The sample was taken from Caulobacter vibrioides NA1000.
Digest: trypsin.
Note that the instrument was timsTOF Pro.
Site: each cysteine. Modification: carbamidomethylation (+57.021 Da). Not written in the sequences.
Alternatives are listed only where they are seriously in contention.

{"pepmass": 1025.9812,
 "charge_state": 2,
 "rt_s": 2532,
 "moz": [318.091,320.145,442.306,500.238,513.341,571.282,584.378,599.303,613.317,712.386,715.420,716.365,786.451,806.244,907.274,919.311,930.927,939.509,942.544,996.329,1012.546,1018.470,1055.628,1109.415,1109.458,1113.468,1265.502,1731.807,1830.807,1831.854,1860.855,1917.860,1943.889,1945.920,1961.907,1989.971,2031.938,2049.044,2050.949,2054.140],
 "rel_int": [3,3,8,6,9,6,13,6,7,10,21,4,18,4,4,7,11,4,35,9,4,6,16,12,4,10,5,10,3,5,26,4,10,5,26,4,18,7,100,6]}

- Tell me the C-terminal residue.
  Alanine [A].

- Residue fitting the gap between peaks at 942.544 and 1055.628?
  The gap equals 113.084 and corresponds to leucine or isoleucine (L/I), which has a residue mass of 113.084.

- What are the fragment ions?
  SDD internal at 318.091, y3 at 320.145, b4 at 442.306, b5 at 513.341, b6 at 584.378, b7 at 715.420, b8 at 786.451, b18^2 at 930.927, b10 at 942.544, y9 at 996.329, b11 at 1055.628, y10 at 1109.415, y12 at 1265.502, b17 at 1731.807, b18 at 1860.855, b19-H2O at 1943.889, b19 at 1961.907, precursor at 2050.949

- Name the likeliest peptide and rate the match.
  KLSLAAMAGVLSDDDEDETA
Confidence: firm, 99%
Probably co-isolated: GVIDDIVQVSNDDAFAM[Oxidation]AR, 2+, precursor 1026.49. Ions: b5 at 500.238, b6 at 613.317, b7 at 712.386, b9 at 939.509, y10 at 1113.468